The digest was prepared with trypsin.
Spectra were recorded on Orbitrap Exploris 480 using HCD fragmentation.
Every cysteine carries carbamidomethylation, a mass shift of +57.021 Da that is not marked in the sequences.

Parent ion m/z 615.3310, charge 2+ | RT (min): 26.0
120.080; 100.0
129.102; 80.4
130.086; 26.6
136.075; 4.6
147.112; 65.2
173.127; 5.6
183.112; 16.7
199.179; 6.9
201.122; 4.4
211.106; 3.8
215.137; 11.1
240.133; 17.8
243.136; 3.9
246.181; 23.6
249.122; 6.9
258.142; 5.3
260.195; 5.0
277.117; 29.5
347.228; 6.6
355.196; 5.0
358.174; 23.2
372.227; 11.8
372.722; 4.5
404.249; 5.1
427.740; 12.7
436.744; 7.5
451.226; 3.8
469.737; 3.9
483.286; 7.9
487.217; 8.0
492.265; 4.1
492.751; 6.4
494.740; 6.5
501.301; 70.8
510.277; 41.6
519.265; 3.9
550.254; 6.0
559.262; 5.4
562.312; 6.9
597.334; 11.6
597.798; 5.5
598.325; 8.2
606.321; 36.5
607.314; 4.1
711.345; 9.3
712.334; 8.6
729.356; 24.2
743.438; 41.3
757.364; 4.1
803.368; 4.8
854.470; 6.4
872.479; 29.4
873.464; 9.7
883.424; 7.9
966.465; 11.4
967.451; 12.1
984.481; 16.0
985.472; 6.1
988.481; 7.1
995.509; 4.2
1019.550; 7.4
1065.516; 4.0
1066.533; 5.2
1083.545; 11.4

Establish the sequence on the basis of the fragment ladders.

Since the precursor at m/z 615.3310 has charge 2+, its neutral mass is 1228.647 Da.

From the C-terminus, the y series, with water plus one proton (19.018) as its origin:
y1 147.112: +128.094 = K
y2 246.181: +99.069 = V
y3 347.228: +101.047 = T
y4 404.249: +57.021 = G
y5 501.301: +97.052 = P
y7 743.438: +242.137 = perhaps E + L/I, or K + N (order unknown)
y8 872.479: +129.041 = E
y9 1019.550: +147.071 = F
From: last y ion; to: whole peptide (MH+); difference: 210.10 = a stretch that the mass alone does not identify

b series, N-terminal end first, starting from the mass of a proton (1.007):
b? 211.106: +210.099 = a stretch that the mass alone does not identify
b? 358.174: +147.068 = F
b? 487.217: +129.043 = E
b? 729.356: +242.139 = perhaps E + L/I, or K + N (order unknown)
b? 883.424: +154.068 = perhaps G + P (order unknown)
b? 984.481: +101.057 = T
b? 1083.545: +99.064 = V
Delta mass, final b ion to full peptide (MH+ minus water): 128.10 = K

Reading, N- to C-terminus: [210.099 Da]FE[242.139 Da]PGTVK (unresolved stretches are given as masses).

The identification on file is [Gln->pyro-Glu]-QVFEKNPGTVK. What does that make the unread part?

The gap of 210.099 is [Gln->pyro-Glu]-QV, calculated 210.100.
The gap of 242.139 is KN, calculated 242.138.
The peptide's calculated mass is 1228.645 Da.

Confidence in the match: very strong, 99%
Matched peaks: y1 at 147.11, y2 at 246.18, y3 at 347.23, y4 at 404.25, y5 at 501.30, y7 at 743.44, y7 2+ at 372.23, y8 at 872.48, y8 2+ at 436.74, y9 at 1019.55, y9 2+ at 510.28, b2 at 211.11, b3 at 358.17, b4 at 487.22, b6 at 729.36, b8 at 883.42, b9 at 984.48, b10 at 1083.55, y1-H2O at 129.10, y1-NH3 at 130.09, y5-H2O at 483.29, y6-H2O at 597.33, y8-H2O at 854.47, y8-H2O 2+ at 427.74, b6-H2O at 711.35, b6-NH3 at 712.33, b9-H2O at 966.47, b9-NH3 at 967.45, a2 at 183.11, p-H2O 2+ at 606.32, int. TV-CO at 173.13, int. TV at 201.12, int. EK-H2O at 240.13, int. FE-CO at 249.12, int. EK at 258.14, int. FE at 277.12, int. PGTV at 355.20, imm(F) at 120.08